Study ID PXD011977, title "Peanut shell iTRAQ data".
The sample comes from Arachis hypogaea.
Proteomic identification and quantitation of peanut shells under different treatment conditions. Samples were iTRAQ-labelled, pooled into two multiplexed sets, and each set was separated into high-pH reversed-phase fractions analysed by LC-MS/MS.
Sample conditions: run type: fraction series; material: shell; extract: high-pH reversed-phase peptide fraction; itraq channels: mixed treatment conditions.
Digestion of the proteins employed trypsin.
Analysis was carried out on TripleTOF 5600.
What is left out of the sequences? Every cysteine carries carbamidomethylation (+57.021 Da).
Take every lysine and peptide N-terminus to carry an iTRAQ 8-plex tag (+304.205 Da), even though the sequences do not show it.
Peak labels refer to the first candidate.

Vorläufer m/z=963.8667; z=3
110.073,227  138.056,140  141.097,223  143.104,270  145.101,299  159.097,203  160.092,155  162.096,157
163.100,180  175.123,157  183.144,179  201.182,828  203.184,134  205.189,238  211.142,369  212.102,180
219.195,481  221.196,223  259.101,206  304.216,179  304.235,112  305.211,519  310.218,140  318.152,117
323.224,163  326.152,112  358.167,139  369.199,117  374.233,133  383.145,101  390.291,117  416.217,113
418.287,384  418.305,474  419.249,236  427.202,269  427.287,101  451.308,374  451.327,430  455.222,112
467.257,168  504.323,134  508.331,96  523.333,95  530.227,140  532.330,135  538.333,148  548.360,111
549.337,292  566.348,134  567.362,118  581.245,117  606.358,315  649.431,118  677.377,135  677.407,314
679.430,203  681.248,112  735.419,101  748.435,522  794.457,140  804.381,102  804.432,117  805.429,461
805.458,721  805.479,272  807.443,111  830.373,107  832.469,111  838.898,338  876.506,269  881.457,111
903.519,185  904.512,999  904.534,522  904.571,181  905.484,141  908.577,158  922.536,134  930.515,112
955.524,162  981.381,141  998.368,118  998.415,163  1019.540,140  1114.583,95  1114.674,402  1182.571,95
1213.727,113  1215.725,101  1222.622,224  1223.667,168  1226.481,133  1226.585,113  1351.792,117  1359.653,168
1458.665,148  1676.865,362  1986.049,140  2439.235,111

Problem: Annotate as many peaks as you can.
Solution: 451.327 y(1) +K, 566.348 y(2) +D, 679.430 y(3) +I, 794.457 y(4) +D, 1222.622 y(8), 1986.049 y(15), 549.337 b(2) +IM, 606.358 b(3) +G, 677.407 b(4) +A, 748.435 b(5) +A, 805.458 b(6) +G, 904.512 b(7) +V, 1114.674 b(9) +PL, 1213.727 b(10) +V, 2439.235 b(21), 905.484 y(5)-17, 110.073 immonium H, 305.211 tag ion

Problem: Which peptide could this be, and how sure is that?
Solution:
1. IMGAAGVPLVPGYHGNEQDIDK | high, 99%

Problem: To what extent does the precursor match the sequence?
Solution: Since the calculated m/z is 963.8511, the error works out to +16.1 ppm.

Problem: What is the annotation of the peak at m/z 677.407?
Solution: That's b(4) at m/z 677.407, in other words the first 4 residues (IMGA), charge 1+.

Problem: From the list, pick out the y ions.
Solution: y1, y2, y3, y4, y8 and y15.

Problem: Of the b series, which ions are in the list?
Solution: b2, b3, b4, b5, b6, b7, b9, b10 and b21.